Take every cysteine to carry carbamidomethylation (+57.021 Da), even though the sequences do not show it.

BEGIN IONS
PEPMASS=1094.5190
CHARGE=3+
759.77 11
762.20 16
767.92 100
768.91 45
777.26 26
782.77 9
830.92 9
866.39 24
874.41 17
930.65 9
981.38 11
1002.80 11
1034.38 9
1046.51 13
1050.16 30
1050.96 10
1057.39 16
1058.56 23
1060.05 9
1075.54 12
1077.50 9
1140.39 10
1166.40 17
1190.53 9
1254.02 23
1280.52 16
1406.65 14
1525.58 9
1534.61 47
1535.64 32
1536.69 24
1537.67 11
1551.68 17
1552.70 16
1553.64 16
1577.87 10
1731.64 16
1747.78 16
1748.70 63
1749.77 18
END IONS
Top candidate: LIDYGYHAPTM[Oxidation]SWPVPGTLM[Oxidation]IEPTESESK
Chance of being right: 0.60
Alternative assignments: none found
Measured neutral mass: 3280.535 Da
Annotated peaks: 767.92 -> y14^2; 1534.61 -> y14; 1535.64 -> y14 13C; 777.26 -> y7; 866.39 -> y16^2; 1058.56 -> b19^2; 874.41 -> b15^2; 1551.68 -> b13; 1166.40 -> y10; 1747.78 -> b15; 1552.70 -> b13 13C; 1002.80 -> y18^2

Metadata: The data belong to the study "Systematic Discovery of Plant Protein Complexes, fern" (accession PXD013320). Material from Ceratopteris richardii was analysed. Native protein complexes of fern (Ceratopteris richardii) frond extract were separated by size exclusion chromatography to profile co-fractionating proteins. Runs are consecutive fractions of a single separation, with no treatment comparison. The proteins had been digested by trypsin. Instrument = Orbitrap Fusion. Expect fragment mass errors of up to 0.5 m/z.